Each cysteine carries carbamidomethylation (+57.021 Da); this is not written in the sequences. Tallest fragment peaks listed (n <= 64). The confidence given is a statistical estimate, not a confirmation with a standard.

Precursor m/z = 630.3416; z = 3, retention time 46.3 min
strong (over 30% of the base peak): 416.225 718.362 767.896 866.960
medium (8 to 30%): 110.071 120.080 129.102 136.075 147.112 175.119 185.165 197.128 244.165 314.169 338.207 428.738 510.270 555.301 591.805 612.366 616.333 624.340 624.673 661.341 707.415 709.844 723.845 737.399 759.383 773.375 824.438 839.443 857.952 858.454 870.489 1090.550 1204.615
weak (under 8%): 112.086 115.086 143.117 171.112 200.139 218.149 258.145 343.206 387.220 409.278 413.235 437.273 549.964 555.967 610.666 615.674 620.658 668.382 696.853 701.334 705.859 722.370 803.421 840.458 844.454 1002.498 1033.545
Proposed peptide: (pyro)-QILVNRYYGNIRPSGR
Match probability: 0.99
Elemental formula: C84H133N27O23
Monoisotopic mass: 1888.0068 Da
Mass error: -2.0 ppm
Explained intensity: 64%
Bonds covered: 9 of 15
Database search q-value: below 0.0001
Protein's organism: Mus musculus
Precursor neutral mass: 1888.003 Da
Peaks accounted for: 112.09 [R-NH3 immonium] | 136.08 [Y immonium] | 175.12 [y1] | 197.13 [a2] | 338.21 [b3] | 343.21 [y6++] | 409.28 [a4] | 416.23 [y4] | 428.74 [y8++] | 437.27 [b4] | 510.27 [y9++] | 555.30 [y5-NH3] | 591.81 [y10++] | 624.34 [parent-H2O+++] | 624.67 [parent-NH3+++] | 661.34 [y11-NH3++] | 668.38 [y6-NH3] | 707.42 [b6] | 718.36 [y12-NH3++] | 737.40 [b12++] | 767.90 [y13-NH3++] | 824.44 [y14-NH3++] | 839.44 [y8-NH3] | 857.95 [b15++] | 858.45 [b15++ isotope] | 870.49 [b7] | 1002.50 [y9-NH3] | 1033.55 [b8] | 1090.55 [b9] | 1204.62 [b10]

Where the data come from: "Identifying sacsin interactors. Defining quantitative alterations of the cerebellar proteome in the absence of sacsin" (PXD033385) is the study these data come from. Species in the dataset: Homo sapiens and Mus musculus. Sample conditions: strain: C57BL/6; material: cerebellum; genotype: wild type; extract: whole tissue lysate (8 M urea); method: Orbitrap Exploris 480. Enzyme: trypsin. Fragmentation was carried out by HCD.